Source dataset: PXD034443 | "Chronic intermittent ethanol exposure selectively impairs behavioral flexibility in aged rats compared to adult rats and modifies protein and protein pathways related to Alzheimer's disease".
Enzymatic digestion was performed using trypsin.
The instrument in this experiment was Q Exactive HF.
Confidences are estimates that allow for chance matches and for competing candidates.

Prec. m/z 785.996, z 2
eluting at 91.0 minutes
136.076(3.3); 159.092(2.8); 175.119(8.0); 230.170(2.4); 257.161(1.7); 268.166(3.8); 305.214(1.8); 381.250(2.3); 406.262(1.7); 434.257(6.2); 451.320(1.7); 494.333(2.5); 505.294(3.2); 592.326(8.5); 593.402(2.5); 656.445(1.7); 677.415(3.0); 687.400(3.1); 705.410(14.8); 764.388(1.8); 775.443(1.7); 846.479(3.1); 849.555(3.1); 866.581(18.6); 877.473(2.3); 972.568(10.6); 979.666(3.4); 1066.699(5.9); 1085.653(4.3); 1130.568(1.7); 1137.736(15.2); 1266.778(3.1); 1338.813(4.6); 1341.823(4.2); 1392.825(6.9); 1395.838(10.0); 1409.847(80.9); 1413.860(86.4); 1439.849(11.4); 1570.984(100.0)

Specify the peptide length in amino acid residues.
The peptide is 12 residues long.

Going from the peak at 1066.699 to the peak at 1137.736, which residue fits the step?
The spacing of 71.037 matches alanine (A), whose residue mass is 71.037.

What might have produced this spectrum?
[TMTpro]-EASIPLGILVVR (prob. 99%)

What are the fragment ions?
175.119 y1 | 257.161 y2-17 | 268.166 int. PLG | 305.214 tag ion | 381.250 int. IPLG | 406.262 a1 | 434.257 b1 | 494.333 int. PLGIL | 505.294 b2 | 592.326 b3 | 593.402 int. PLGILV | 656.445 y6 | 677.415 a4 | 687.400 b4-18 | 705.410 b4 | 849.555 y8-17 | 866.581 y8 | 972.568 b7 | 979.666 y9 | 1066.699 y10 | 1085.653 b8 | 1137.736 y11 | 1570.984 precursor

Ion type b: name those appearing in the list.
b1, b2, b3, b4, b7 and b8.

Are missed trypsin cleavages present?
No, none.